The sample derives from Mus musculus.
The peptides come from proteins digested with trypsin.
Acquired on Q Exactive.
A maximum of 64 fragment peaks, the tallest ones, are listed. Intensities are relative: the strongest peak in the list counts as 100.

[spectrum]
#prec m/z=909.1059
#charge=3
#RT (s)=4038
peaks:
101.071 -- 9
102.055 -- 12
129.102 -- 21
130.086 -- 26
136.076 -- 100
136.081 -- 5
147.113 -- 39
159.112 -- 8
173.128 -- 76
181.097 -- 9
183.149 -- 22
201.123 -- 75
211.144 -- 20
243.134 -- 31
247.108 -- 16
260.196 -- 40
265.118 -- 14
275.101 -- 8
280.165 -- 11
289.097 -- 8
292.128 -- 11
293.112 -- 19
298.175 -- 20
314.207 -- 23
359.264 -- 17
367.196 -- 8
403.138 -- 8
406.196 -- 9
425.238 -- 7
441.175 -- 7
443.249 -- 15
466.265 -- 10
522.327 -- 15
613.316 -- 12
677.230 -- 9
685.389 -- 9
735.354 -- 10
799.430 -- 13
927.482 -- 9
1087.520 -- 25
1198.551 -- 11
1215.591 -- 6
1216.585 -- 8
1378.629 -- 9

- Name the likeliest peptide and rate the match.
  SLLEYEPLSSVEYQC[Carbamidomethyl]QNYYVLK
Est. probability: 0.99

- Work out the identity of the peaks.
  imm(Y) at 136.076, a2 at 173.128, b2 at 201.123, y2 at 260.196, y1 at 147.113, internal LE at 243.134, y1-NH3 at 130.086, y8 at 1087.520, b3 at 314.207, internal PL-CO at 183.149, y1-H2O at 129.102, internal PL at 211.144, internal PLS at 298.175, internal EY at 293.112, y3 at 359.264, b4 at 443.249, y4 at 522.327, internal EY-CO at 265.118, y6 at 799.430, internal PLSSVE at 613.316, imm(E) at 102.055, y9-NH3 at 1198.551, internal PLS-H2O at 280.165, internal YQ at 292.128, b6 at 735.354, internal LEY at 406.196, y5 at 685.389, imm(Q) at 101.071, y7 at 927.482, internal C[Carbamidomethyl]QN at 403.138, internal EY-H2O at 275.101, internal QC[Carbamidomethyl] at 289.097, b4-H2O at 425.238, internal NYY at 441.175

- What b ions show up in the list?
  b2, b3, b4 and b6.